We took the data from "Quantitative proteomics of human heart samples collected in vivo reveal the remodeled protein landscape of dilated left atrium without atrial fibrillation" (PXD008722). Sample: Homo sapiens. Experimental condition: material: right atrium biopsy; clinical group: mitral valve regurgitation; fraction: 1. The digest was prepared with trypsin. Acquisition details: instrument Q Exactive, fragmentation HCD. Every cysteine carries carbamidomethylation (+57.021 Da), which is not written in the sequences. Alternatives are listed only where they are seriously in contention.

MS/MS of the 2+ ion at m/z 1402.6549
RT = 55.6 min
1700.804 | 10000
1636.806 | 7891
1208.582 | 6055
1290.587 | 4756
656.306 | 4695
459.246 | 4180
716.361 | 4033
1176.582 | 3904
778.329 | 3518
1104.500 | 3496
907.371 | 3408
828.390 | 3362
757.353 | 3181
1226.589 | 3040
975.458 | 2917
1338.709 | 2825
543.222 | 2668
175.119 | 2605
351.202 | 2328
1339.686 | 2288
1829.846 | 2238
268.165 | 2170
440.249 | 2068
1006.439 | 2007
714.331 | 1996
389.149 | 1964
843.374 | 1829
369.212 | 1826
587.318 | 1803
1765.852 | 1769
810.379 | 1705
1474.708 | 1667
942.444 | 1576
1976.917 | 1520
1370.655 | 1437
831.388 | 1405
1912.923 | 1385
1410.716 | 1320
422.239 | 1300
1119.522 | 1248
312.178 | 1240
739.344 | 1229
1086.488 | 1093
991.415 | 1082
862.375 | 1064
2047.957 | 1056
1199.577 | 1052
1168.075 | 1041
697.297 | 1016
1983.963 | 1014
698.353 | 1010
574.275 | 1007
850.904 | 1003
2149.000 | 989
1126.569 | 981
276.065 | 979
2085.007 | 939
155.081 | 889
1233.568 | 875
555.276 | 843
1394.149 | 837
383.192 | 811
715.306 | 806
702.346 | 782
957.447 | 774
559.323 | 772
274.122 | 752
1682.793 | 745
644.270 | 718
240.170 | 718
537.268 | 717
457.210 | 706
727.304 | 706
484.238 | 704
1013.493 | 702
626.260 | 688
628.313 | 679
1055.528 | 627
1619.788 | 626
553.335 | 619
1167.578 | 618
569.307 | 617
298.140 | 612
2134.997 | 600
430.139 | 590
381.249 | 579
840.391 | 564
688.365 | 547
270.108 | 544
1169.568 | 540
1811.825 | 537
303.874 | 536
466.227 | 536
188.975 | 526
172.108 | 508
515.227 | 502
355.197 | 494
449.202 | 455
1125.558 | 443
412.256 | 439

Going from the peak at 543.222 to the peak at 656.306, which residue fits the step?
It works out to 113.084, which fits leucine or isoleucine (L/I) (residue mass 113.084).

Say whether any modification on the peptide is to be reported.
Yes, it carries oxidation on M21.

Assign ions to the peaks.
175.119 -> y1, 312.178 -> y2, 459.246 -> y3, 574.275 -> y4, 778.329 -> y6, 907.371 -> y7, 1006.439 -> y8, 1119.522 -> y9, 1233.568 -> y10, 1290.587 -> y11, 702.346 -> y12^2+, 1474.708 -> y13, 1700.804 -> y15, 850.904 -> y15^2+, 1829.846 -> y16, 1976.917 -> y17, 2047.957 -> y18, 2149.000 -> y19, 1208.582 -> y22^2+, 274.122 -> b2, 389.149 -> b3, 543.222 -> b5, 656.306 -> b6, 757.353 -> b7, 828.390 -> b8, 975.458 -> b9, 1104.500 -> b10, 714.331 -> y6-64, 843.374 -> y7-64, 942.444 -> y8-64, 1055.528 -> y9-64, 1169.568 -> y10-64, 1226.589 -> y11-64, 1410.716 -> y13-64, 1636.806 -> y15-64, 1682.793 -> y15-18, 1765.852 -> y16-64, 1811.825 -> y16-18, 1912.923 -> y17-64, 1983.963 -> y18-64, 2085.007 -> y19-64, 1176.582 -> y22-64^2+, 1199.577 -> y22-18^2+, 739.344 -> b7-18, 810.379 -> b8-18, 957.447 -> b9-18, 1086.488 -> b10-18, 515.227 -> a5, 628.313 -> a6, 1370.655 -> prec-64^2+, 1394.149 -> prec-17^2+, 155.081 -> int. PG, 268.165 -> int. PGL, 270.108 -> int. DPG, 276.065 -> int. CD, 298.140 -> int. PEA, 369.212 -> int. PGLT, 383.192 -> int. DPGL, 430.139 -> int. CDPG, 440.249 -> int. PGLTA, 449.202 -> int. TAFE, 587.318 -> int. PGLTAF

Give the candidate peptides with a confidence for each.
ICDPGLTAFEPEALGNLVEGM[+15.9949]DFHR - confident, 99%

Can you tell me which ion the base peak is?
mz=1700.804; ion=y15; description=the last 15 residues (PEALGNLVEGMDFHR), charge 1+

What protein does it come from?
Calcium/calmodulin-dependent protein kinase type II subunit delta (CAMK2D, Q13557), residues 372 to 396.